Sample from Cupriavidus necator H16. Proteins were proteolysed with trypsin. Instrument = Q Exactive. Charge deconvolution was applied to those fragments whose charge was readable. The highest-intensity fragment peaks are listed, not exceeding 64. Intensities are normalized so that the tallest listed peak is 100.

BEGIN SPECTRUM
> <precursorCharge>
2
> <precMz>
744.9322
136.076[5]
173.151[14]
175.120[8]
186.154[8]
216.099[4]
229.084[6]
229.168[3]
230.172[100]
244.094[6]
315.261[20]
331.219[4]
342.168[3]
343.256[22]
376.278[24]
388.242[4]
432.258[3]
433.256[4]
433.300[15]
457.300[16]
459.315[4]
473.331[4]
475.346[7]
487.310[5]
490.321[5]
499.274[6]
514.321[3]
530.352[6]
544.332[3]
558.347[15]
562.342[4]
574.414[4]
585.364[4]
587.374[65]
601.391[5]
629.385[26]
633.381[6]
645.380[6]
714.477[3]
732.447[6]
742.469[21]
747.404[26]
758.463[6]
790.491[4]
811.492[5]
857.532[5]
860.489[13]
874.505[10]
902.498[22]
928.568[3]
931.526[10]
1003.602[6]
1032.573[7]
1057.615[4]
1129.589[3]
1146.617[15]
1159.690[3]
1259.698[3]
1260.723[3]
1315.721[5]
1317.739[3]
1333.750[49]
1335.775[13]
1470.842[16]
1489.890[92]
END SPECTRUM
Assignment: [TMT6plex]-INTALC[Carbamidomethyl]PGGK[TMT6plex] - 99%
PTMs: a TMT 6/10/11-plex tag on the N-terminus, carbamidomethylation on C6 and a TMT 6/10/11-plex tag on K10; Elemental formula: C59[13C]8H115N15[15N]2O18S; Theoretical neutral mass: 1487.8536 Da; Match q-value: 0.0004; Taxon: Cupriavidus necator; Neutral mass: 1487.850 Da
Interpreted peaks:
- 230.172: whole tag
- 587.374: y4
- 629.385: b4
- 747.404: y5
- 376.278: y1
- 343.256: b1
- 902.498: b6
- 742.469: b5
- 315.261: a1
- 457.300: b2
- 1146.617: y9
- 558.347: b3
- 433.300: y2
- 860.489: y6
- 874.505: a6
- 931.526: y7
- 1032.573: y8
- 530.352: a3
- 601.391: a4
- 490.321: y3
- 216.099: internal NT
- 714.477: a5
- 1129.589: y9-NH3